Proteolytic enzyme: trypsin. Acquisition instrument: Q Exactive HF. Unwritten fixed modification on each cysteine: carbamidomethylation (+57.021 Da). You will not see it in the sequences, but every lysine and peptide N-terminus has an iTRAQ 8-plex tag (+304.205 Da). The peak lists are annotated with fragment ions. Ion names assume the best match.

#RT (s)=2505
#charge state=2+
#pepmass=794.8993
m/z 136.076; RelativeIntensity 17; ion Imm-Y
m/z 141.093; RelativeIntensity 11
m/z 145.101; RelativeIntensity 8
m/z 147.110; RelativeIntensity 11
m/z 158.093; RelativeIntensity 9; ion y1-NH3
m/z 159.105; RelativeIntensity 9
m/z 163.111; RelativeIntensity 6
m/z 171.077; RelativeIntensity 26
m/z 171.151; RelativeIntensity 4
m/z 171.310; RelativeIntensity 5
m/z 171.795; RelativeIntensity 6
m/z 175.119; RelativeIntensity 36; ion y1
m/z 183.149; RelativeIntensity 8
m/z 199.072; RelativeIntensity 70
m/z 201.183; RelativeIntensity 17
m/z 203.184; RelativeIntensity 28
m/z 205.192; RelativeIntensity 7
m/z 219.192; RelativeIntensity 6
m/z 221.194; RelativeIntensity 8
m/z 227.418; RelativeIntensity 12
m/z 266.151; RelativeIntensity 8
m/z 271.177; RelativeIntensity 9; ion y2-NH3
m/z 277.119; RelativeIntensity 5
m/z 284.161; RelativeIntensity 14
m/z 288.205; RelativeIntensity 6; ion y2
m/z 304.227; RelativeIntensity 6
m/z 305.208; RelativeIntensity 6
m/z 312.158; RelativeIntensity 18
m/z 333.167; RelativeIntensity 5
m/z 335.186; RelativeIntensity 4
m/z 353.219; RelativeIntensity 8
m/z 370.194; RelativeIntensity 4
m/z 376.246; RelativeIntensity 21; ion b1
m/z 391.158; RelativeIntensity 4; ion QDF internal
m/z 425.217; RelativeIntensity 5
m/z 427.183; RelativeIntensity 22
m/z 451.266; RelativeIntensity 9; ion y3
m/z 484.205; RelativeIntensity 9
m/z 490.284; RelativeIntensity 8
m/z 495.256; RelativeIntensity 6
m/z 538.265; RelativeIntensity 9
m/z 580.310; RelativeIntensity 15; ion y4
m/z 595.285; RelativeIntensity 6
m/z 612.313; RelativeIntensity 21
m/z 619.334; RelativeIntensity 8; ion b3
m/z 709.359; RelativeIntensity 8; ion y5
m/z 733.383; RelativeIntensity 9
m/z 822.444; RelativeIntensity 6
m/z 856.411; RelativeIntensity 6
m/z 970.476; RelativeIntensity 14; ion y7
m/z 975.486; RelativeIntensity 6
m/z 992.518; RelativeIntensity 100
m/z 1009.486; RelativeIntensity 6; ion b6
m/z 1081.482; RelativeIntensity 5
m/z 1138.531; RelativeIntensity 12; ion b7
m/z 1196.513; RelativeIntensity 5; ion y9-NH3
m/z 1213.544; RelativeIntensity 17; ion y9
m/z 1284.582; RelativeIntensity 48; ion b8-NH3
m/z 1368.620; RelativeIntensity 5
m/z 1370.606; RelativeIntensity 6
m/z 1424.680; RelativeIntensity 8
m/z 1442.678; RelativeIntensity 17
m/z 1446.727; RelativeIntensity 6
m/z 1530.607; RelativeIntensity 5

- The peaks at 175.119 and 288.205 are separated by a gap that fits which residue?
  The step is 113.086; leucine or isoleucine (L/I) has residue mass 113.084 and matches it.

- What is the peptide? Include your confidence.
  1. AQDFNEEYLR [near certain]

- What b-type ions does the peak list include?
  b1, b3, b6 and b7.

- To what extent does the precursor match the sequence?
  Theoretical m/z 794.8991; mass error +0.3 ppm.

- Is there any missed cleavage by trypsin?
  None.